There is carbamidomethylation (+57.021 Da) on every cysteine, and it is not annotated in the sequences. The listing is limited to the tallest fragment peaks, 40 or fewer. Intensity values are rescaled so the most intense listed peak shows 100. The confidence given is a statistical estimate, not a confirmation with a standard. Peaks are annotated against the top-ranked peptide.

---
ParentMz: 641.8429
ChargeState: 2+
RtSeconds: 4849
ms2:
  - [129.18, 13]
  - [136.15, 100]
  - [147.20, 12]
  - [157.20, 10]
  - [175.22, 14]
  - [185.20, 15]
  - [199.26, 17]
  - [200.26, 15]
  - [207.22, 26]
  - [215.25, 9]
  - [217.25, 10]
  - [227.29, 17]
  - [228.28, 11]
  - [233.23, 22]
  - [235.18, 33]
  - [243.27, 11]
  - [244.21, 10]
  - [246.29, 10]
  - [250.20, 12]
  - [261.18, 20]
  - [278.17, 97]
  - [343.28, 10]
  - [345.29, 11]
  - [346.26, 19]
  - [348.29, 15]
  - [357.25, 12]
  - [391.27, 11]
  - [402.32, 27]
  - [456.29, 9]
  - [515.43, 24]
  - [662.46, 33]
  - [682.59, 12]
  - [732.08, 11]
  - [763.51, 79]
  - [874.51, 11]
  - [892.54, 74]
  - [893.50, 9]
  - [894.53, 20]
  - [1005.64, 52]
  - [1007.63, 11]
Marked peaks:
175.22 y1 +R
345.29 y3 +AV
402.32 y4 +G
515.43 y5 +L
662.46 y6 +F
763.51 y7 +T
892.54 y8 +E
1005.64 y9 +I
278.17 b2 +YN
391.27 b3 +I
157.20 y1-18
874.51 y8-18
261.18 b2-17
250.20 a2
893.50 y8 isotope
Peptide: YNIETFLGAVR
Estimated confidence: near certain, 99%
Formula: C59H91N15O17; Calculated mass: 1281.6717 Da; Precursor error: -0.4 ppm; Explained intensity: 52%; Bonds covered: 8 of 10; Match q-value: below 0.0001; Measured neutral mass: 1281.671 Da; Residues whose order the peaks leave open: Y1-N2, A9-V10

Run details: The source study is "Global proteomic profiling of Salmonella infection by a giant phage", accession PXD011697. Organism(s): Salmonella phage SPN3US. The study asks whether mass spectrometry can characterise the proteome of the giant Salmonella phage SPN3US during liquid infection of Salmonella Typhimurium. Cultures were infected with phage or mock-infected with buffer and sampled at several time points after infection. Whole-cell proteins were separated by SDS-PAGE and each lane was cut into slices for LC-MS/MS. Sample details: material: cells; medium: M9CA medium with glucose. Proteins were proteolysed with trypsin. The peptides were measured on Orbitrap Fusion Lumos. MS2 resolution: low (0.5 m/z tolerance).